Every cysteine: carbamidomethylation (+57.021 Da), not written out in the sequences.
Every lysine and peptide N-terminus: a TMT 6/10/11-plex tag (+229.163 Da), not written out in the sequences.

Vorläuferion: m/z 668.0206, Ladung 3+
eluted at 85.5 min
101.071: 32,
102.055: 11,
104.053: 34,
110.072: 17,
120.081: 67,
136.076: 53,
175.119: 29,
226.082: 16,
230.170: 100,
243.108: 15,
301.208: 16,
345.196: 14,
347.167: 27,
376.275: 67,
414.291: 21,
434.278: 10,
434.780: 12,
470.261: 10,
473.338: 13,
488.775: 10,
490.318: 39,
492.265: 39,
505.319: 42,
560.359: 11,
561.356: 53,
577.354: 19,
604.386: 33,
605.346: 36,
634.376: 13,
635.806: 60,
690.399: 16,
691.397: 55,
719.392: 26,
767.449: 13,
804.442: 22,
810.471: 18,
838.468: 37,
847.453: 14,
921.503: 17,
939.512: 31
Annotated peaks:
376.275  y1 +K
490.318  y2 +N
561.356  y3 +A
690.399  y4 +E
804.442  y5 +N
301.208  b1 +A
414.291  b2 +L
577.354  b3 +Y
634.376  b4 +G
691.397  b5 +G
838.468  b6 +F
939.512  b7 +T
921.503  b7-H2O
810.471  a6
243.108  internal QN
101.071  Imm-Q
102.055  Imm-E
104.053  Imm-M
120.081  Imm-F
136.076  Imm-Y
230.170  whole tag
Candidates, best first:
- ALYGGFTMQNEANK [0.99]
Modifications: only the fixed ones
Molecular formula: C83[13C]8H142N20[15N]2O26S
Calculated mass: 2001.0395 Da
Precursor error: +0.2 ppm
Share of listed intensity explained: 63%
Bonds covered: 12 of 13
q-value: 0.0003
Precursor neutral mass: 2001.040 Da
Residues the ladder does not order: M8-Q9
Further peaks fit a co-eluting peptide: DFINQQADAYVEK [z=3] - b2 492.265, y2 505.319, y3 604.386, b3 605.346, b4 719.392, y4 767.449, b5 847.453

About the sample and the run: The analysed material came from Canis lupus familiaris. CSF proteins (35 µg) reduced, alkylated, acetone-precipitated, trypsin-digested, TMT sixplex labelled with pooled internal standard; nanoLC on 50 cm PepMap C18, 120 min gradient, Q Exactive Plus positive mode DDA Top8 with HCD. The sample: material: cerebrospinal fluid. The digestion used trypsin. Measurements were performed with Q Exactive Plus as the instrument.